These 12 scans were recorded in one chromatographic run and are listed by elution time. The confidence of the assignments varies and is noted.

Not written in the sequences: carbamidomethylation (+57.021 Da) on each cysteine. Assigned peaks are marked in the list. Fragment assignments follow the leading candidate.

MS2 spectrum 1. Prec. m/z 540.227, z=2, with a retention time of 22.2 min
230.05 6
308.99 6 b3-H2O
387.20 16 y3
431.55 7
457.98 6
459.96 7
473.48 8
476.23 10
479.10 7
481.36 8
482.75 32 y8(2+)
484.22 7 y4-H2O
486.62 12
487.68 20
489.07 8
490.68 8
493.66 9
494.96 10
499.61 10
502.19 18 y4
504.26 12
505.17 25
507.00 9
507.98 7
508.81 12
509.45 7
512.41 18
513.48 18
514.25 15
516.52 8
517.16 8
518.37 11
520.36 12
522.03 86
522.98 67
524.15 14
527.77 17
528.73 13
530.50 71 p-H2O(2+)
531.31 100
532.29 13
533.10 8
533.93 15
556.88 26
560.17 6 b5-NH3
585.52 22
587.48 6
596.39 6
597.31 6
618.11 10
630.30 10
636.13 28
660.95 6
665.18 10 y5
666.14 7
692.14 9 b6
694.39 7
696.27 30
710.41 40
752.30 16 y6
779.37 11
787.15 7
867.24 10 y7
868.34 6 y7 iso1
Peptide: NPDSYDPDR as its M+1 isotope (near certain)

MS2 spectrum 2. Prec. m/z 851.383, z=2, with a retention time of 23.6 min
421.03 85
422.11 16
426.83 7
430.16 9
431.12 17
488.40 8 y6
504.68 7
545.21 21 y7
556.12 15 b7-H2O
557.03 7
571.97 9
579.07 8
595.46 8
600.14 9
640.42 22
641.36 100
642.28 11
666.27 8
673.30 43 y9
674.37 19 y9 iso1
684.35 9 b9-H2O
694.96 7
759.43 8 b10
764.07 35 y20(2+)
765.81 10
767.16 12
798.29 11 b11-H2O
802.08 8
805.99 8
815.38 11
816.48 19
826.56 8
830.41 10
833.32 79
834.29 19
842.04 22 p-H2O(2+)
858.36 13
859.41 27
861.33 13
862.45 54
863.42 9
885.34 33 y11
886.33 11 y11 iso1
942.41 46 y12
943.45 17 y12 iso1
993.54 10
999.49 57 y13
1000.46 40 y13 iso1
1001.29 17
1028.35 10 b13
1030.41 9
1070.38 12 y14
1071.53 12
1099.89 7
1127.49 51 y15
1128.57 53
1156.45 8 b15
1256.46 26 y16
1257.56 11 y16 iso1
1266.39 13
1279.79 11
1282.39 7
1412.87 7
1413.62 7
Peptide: SSGGGVEGAGGPDGAGAGAGGR as its M+1 isotope (near certain)

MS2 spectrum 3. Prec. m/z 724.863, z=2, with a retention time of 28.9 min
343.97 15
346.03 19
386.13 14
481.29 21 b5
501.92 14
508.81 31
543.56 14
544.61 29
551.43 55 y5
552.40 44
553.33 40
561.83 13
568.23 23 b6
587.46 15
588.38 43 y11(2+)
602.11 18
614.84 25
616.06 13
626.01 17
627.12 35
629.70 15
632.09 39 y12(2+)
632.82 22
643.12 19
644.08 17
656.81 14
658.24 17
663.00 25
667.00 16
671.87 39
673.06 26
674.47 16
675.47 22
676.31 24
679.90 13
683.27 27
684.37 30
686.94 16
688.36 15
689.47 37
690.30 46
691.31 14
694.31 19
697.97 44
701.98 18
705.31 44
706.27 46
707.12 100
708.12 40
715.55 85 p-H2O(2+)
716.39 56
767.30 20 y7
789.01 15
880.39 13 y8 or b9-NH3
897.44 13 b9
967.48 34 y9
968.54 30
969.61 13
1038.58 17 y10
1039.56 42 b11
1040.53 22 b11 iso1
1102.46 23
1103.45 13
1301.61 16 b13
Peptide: NASHASLTDAAYVK as its M+1 isotope (near certain)

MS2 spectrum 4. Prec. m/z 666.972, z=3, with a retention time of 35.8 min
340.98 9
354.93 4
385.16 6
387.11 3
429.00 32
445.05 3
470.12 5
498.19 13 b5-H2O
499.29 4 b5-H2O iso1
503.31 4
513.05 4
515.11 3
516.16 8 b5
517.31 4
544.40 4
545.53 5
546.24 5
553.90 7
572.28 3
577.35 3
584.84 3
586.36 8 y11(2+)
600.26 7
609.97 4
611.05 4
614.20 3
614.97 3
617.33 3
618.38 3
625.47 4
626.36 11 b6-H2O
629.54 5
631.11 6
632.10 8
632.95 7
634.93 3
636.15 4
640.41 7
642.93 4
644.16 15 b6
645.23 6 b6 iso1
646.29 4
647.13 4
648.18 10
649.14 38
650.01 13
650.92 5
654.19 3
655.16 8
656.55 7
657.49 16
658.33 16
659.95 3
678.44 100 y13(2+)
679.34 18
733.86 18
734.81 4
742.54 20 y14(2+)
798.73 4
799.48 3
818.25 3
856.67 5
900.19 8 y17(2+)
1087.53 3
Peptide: EASDLQPSN(+0.98)GETASADIHR (likely)

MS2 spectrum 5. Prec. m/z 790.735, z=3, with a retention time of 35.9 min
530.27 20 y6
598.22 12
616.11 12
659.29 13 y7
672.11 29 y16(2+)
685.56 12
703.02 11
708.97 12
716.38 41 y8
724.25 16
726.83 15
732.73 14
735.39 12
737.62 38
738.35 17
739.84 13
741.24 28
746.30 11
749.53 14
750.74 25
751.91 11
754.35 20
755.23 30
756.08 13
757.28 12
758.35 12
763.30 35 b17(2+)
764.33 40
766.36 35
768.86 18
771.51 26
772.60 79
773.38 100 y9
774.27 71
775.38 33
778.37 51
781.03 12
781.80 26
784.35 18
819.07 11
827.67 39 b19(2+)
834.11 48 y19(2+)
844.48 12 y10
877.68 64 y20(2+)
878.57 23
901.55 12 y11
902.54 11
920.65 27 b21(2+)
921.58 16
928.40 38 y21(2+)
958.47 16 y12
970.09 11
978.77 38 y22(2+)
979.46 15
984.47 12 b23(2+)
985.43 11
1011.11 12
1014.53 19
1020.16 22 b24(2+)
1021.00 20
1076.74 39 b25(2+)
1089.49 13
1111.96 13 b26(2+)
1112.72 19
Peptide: AAEAATTSVPKPSAEGGAGGEGAALAK as its M+1 isotope (near certain)

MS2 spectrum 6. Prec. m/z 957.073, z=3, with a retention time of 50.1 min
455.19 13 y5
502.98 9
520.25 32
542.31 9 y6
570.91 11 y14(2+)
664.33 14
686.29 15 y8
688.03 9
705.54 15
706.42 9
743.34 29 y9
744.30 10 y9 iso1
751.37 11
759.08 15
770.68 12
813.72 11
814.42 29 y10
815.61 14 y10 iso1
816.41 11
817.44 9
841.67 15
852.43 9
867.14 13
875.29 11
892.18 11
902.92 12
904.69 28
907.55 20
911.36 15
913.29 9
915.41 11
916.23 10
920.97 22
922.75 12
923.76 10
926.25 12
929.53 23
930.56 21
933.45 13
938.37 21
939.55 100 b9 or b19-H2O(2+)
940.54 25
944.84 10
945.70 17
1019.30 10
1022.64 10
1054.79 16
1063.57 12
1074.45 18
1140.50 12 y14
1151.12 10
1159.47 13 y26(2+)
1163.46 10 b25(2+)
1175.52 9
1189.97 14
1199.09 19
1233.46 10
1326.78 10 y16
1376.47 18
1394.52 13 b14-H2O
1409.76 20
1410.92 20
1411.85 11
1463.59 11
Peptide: MYQGAGAEMPGGM(+15.99)DEDAPASAAGGSSGPGPK as its M+2 isotope (likely); else M(+15.99)YQGAGAEMPGGMDEDAPASAAGGSSGPGPK as its M+2 isotope (long shot)
The site of the modification is ambiguous.

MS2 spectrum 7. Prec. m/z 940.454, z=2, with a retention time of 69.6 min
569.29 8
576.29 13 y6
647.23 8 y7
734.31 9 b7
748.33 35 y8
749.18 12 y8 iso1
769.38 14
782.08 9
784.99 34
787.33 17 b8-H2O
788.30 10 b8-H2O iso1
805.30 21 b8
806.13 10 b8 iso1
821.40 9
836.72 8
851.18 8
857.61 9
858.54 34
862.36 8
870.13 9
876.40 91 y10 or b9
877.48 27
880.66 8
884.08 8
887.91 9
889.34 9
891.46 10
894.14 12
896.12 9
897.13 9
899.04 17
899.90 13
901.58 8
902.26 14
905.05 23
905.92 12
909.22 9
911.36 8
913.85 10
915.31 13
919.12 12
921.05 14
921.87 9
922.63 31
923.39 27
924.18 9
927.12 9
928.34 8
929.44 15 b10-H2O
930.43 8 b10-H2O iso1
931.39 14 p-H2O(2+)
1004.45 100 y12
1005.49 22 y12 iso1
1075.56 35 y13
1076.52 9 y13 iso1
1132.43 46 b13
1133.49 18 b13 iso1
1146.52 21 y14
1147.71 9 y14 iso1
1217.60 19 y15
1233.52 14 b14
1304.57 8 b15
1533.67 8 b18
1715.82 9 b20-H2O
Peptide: FTAEDVAAAAGGATATGASLQ (very likely)

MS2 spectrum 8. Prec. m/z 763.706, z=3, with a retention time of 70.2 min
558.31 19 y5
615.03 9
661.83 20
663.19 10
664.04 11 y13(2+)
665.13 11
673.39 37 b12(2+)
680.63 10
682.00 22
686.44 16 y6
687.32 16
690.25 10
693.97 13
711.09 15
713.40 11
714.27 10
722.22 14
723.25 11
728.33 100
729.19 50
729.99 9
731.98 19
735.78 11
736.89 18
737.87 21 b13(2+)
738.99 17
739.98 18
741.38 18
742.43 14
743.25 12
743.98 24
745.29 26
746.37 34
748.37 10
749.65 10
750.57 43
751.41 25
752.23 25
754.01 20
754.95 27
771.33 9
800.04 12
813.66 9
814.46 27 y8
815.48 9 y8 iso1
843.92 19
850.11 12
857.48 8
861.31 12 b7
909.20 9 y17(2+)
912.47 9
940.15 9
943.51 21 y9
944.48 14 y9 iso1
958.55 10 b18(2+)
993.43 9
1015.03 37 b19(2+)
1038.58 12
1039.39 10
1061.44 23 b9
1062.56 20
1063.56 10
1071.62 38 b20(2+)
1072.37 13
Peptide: IDENMEETVANVEGAQGQLLK as its M+1 isotope (very likely)

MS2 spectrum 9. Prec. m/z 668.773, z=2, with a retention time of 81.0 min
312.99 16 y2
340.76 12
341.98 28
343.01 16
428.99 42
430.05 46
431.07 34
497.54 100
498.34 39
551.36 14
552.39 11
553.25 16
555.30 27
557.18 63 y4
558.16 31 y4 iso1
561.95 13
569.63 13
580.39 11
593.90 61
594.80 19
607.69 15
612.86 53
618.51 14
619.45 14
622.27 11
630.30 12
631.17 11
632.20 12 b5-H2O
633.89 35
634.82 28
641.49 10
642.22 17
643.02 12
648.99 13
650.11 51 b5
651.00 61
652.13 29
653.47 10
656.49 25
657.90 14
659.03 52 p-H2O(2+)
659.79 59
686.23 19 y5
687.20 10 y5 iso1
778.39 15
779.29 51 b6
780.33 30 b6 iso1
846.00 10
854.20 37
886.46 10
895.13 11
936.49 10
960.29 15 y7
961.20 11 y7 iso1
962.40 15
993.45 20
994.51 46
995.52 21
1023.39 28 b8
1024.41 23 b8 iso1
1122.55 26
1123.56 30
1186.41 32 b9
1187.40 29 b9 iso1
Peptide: FDINCEPFYM as its M+1 isotope (near certain)

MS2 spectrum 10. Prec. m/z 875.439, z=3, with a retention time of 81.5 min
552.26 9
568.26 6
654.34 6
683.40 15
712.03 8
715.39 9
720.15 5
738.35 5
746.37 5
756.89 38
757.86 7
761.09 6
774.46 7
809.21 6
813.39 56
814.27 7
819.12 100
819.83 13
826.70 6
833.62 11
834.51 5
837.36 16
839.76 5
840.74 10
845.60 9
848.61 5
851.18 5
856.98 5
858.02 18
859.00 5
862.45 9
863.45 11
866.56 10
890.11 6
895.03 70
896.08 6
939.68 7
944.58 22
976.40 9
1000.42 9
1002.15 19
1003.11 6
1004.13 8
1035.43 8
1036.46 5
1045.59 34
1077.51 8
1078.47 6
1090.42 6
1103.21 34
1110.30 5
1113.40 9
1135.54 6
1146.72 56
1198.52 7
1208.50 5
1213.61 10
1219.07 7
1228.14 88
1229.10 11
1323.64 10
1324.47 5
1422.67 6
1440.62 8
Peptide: unidentified

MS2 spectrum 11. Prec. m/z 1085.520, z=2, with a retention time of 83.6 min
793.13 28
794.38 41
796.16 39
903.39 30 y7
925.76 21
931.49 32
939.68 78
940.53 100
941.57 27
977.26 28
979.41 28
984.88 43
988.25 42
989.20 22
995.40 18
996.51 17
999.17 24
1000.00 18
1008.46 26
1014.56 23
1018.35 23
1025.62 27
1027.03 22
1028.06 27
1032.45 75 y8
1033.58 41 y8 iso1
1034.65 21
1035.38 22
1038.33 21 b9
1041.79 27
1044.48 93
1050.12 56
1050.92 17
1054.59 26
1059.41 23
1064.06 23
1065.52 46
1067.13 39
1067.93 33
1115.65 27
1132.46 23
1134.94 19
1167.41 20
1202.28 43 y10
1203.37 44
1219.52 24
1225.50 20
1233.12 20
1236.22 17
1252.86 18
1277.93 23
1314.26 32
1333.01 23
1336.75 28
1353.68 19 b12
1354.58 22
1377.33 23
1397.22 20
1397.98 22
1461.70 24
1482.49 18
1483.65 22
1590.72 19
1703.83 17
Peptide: FVGYLEEEAVESYTEYLK as its M+1 isotope (toss-up)

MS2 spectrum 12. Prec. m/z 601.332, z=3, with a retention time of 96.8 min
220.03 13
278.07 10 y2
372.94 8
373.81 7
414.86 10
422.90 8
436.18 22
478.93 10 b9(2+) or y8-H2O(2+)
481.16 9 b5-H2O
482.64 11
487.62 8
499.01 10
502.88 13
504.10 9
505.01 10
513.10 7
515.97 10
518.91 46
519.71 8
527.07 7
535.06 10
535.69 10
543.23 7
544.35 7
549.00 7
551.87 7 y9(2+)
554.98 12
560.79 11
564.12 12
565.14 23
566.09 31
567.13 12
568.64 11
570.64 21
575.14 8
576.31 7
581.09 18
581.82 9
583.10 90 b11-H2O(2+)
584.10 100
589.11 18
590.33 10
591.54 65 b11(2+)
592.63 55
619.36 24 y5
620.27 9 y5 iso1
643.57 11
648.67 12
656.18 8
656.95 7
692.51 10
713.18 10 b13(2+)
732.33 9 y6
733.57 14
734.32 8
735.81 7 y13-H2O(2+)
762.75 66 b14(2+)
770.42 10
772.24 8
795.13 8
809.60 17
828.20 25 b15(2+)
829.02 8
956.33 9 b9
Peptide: LAQDASLQELLEIVMK as its M+1 isotope (likely)

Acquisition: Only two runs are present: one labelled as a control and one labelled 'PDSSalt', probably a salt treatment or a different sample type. Protein digestion was performed with trypsin. Fragment ions were generated by CID. Fragment m/z values are accurate only to about 0.5.